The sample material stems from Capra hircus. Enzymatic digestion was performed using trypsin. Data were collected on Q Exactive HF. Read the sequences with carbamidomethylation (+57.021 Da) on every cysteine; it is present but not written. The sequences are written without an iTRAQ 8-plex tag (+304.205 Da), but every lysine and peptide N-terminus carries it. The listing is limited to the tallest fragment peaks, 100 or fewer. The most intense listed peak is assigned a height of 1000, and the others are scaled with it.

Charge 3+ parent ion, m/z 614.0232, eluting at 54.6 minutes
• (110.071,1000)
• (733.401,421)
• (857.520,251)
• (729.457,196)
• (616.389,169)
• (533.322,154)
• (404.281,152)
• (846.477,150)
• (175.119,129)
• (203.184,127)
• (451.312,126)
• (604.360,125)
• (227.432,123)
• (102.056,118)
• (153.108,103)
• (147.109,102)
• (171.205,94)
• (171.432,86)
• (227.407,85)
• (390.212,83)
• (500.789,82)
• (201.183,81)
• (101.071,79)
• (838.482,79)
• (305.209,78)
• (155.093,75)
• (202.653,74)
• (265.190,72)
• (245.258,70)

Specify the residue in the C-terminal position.
Arginine, i.e. R.

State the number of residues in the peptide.
Its length is 14 residues.

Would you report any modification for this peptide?
No, none.

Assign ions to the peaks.
110.07 H immonium
733.40 b4+
857.52 y8+
729.46 y7+
533.32 b2+
404.28 b1+
846.48 b5+
175.12 y1+
604.36 b3+
102.06 E immonium
390.21 y4+
101.07 Q immonium

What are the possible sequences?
{"VEAELHQLLLASGR": 0.99}